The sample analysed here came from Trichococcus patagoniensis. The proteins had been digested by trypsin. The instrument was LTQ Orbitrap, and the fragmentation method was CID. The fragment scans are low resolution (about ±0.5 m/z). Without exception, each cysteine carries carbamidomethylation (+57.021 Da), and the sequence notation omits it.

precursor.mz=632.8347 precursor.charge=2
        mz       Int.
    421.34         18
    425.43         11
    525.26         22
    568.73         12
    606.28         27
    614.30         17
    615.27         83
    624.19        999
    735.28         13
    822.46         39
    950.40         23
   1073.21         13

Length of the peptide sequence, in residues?
It has 11 residues.

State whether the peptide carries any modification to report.
No, there is none to report.

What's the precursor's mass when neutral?
The calculation (m/z − 1.00728) × 2 returns 1263.655 Da.

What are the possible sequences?
QSVQSEGKFVR (0.99)

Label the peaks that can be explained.
y(9) 2+ 525.26, y(5) 606.28, precursor-H2O 2+ 624.19, y(7) 822.46, y(8) 950.40